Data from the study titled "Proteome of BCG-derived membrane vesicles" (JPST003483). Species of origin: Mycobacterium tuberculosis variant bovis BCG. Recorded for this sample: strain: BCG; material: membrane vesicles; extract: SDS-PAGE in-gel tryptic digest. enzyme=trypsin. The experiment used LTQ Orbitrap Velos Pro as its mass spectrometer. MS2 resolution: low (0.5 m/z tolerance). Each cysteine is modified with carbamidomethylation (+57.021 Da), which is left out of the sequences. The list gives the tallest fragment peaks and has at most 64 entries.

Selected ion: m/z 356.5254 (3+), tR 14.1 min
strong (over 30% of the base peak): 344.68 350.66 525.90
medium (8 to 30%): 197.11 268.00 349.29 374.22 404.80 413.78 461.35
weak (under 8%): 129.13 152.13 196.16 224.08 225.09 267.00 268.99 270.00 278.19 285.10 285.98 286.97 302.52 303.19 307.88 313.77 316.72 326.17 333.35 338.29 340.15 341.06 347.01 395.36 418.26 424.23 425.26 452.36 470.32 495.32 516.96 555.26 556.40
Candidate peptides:
1. QLEAAHDRK	99%
Molecular formula: C44H74N16O15
Monoisotopic mass: 1066.5520 Da
Precursor mass error: +2.3 ppm
Intensity explained: 58%
Bonds covered: 7 of 8
Protein: UPF0603 protein Rv2345 (Rv2345, P9WFJ5)
Neutral mass: 1066.554 Da
Order not fixed by the main ion series: R8-K9
Annotation: 350.66 [precursor-H2O^3], 349.29 [y6^2], 461.35 [b8^2 or y8-H2O^2], 413.78 [y7^2], 374.22 [b7-H2O^2], 404.80 [y7-H2O^2], 313.77 [y5^2], 278.19 [y4^2], 225.09 [b2-NH3], 418.26 [y3], 303.19 [y2], 495.32 [b5-H2O], 129.13 [y1-H2O], 470.32 [y8^2]